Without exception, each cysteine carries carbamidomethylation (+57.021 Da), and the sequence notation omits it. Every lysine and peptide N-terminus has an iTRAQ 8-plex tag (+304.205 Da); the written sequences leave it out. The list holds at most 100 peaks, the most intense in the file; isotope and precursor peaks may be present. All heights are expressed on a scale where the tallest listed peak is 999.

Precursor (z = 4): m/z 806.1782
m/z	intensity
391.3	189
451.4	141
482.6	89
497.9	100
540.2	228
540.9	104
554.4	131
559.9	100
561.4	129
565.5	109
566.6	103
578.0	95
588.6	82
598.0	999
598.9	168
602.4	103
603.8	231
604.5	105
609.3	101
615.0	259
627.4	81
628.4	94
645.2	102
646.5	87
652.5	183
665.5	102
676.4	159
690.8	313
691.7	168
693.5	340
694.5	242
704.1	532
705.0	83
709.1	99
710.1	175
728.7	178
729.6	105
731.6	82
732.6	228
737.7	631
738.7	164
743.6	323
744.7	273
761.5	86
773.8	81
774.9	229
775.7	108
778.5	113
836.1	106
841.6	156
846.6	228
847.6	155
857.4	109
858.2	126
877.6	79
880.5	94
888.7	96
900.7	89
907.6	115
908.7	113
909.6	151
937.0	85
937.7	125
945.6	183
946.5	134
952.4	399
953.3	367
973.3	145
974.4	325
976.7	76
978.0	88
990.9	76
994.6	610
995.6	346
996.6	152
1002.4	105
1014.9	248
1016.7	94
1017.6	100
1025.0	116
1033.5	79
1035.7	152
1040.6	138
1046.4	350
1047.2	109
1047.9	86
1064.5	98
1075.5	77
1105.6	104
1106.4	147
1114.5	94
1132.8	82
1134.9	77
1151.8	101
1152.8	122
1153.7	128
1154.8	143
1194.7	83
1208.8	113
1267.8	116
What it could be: {"KVQDDPDGLHQLDGTPLTAEDIVH": "near certain"}
Mods: only the fixed ones
Elemental formula: C126[13C]14H225N37[15N]2O47
Calculated mass: 3220.6825 Da
Precursor mass error: +0.4 ppm
Intensity explained: 30%
Cleavages seen: 8 of 23
Neutral mass: 3220.684 Da
Stretches of unproven order: K1-D5, P6-D7, L9-Q11, G14-T15, P16-D21, I22-H24
Fragment matches: 598.0 b(5)++; 690.8 y(13)++; 704.1 b(7)++; 732.6 b(8)++; 737.7 b(1) or b(15)-H2O+++; 743.6 b(15)+++; 952.4 b(21)+++; 976.7 y(9)-H2O; 978.0 b(12)++; 994.6 y(9); 995.6 y(9) isotope; 1035.7 b(13)++; 1152.8 y(11); 1194.7 b(5); 1267.8 y(12)

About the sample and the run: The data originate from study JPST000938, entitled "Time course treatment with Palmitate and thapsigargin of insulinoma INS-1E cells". This one is from Rattus rattus. Sample details: material: INS-1E insulinoma cells; strain: INS-1E. Protease: trypsin. Data were collected with CID fragmentation on LTQ Orbitrap Velos. Low-resolution MS/MS; allow 0.5 m/z on fragment masses.